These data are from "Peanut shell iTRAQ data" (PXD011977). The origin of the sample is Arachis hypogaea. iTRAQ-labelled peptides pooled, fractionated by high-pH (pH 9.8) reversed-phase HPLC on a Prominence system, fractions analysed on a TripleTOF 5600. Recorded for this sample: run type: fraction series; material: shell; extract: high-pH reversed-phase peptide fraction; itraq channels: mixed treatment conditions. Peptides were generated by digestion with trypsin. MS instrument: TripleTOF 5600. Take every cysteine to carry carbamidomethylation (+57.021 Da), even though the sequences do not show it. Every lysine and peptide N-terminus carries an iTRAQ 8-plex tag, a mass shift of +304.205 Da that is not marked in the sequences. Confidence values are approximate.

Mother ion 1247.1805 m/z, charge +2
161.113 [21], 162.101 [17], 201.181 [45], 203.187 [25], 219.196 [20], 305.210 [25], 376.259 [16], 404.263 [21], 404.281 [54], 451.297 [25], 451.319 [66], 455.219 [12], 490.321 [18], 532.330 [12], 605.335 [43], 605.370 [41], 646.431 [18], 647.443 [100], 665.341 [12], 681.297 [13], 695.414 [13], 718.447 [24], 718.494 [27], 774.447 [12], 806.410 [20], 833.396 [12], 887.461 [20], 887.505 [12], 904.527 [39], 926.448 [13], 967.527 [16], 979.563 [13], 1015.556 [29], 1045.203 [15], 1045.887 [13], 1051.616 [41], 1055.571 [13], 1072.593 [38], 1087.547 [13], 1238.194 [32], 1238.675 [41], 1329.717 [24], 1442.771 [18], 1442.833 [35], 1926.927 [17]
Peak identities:
451.319 → y1
647.443 → y3
718.494 → y4
904.527 → y6
1051.616 → y7
404.281 → b1
605.370 → b3
887.505 → b7
1015.556 → b8
1329.717 → b11
1442.771 → b12
1238.194 → p-H2O++
1238.675 → p-NH3++
Best candidate: VSNPAGGQSNILFGEAPVK
Certainty: high
Chemical formula: C97[13C]14H181N29[15N]2O33
Monoisotopic mass: 2492.3848 Da
Error: -15.4 ppm
Bond coverage: 10 of 18
Neutral mass: 2492.346 Da